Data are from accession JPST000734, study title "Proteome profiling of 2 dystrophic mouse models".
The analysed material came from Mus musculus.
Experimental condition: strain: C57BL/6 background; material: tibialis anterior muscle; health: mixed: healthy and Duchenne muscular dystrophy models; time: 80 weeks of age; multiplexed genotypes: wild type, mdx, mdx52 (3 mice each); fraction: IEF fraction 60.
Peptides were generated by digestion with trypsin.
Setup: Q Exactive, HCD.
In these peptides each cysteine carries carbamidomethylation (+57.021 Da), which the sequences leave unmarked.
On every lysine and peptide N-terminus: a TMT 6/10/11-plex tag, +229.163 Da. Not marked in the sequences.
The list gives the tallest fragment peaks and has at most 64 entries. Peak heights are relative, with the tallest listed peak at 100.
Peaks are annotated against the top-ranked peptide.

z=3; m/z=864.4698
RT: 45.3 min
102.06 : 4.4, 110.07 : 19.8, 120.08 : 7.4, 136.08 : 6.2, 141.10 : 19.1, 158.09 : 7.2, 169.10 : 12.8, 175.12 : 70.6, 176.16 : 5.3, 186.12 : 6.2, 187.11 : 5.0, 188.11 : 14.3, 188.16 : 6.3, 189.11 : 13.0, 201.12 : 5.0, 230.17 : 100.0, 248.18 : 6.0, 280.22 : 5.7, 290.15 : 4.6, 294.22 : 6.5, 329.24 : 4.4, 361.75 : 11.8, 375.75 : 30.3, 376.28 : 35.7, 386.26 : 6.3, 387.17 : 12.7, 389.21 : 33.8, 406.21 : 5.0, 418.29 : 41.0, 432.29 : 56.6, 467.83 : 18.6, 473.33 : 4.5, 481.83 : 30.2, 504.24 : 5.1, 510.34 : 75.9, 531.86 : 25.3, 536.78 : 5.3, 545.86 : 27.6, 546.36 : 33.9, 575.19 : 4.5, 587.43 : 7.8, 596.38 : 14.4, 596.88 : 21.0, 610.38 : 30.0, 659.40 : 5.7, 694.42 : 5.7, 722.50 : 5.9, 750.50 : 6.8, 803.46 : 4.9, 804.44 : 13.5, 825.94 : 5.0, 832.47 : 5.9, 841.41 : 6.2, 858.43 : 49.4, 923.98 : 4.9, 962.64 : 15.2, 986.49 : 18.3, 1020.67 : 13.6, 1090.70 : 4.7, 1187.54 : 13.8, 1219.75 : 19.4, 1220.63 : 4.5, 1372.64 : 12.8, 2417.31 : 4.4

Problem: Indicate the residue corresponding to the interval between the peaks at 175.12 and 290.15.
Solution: Between the peaks lies a gap of 115.03, matching aspartate (D), for which the residue mass is 115.03.

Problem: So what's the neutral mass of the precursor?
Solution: 2590.388 Da, where the mass equals 3 times (m/z − 1.00728).

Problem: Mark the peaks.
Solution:
102.06 E immonium
136.08 Y immonium
141.10 int(PA-CO)
158.09 y1-NH3
169.10 int(PA)
175.12 y1
201.12 int(TV)
230.17 tag ion
290.15 y2
294.22 b1++
375.75 b2++
387.17 int(PAW[+31.9898])
389.21 y3
432.29 b3++
481.83 b4++
504.24 y4
510.34 b5++
545.86 b6++
546.36 b6++ 13C
587.43 b1
610.38 b7++
694.42 b9++
722.50 a2
750.50 b2
803.46 b10++
841.41 y8-NH3
858.43 y8
962.64 b4
986.49 y10
1090.70 b6
1187.54 y11-NH3
1219.75 b7
1372.64 y13

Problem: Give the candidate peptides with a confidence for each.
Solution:
- KYLVGAEPAW[+31.9898]GAPGTVDVDR | fairly high, 90%